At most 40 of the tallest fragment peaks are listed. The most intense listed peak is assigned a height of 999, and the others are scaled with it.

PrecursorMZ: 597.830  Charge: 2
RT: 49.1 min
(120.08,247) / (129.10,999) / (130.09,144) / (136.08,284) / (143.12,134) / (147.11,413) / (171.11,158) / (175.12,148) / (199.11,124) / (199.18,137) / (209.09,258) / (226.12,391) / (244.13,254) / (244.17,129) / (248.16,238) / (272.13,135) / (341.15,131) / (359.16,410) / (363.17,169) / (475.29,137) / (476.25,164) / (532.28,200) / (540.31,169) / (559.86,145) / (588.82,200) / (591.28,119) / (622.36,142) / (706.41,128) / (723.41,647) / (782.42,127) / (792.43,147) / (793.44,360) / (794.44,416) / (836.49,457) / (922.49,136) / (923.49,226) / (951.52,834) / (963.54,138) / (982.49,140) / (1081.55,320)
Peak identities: 147.11 y1, 248.16 y2, 475.29 y4, 622.36 y5, 723.41 y6, 836.49 y7, 951.52 y8, 476.25 y8++, 540.31 y9++, 244.13 b2, 359.16 b3, 129.10 y1-H2O, 130.09 y1-NH3, 226.12 b2-H2O, 341.15 b3-H2O, 588.82 parent-H2O++, 363.17 internal-TFN, 120.08 imm(F)
Assignment: DKDITFNITK
Chance of being right: 99%
Mods: none | Molecular formula: C53H87N13O18 | Monoisotopic mass: 1193.6292 Da | Bond coverage: 8 of 9 | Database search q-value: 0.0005

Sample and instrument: The peptides result from digestion with trypsin. Note that the data were acquired on Orbitrap Fusion Lumos with HCD fragmentation.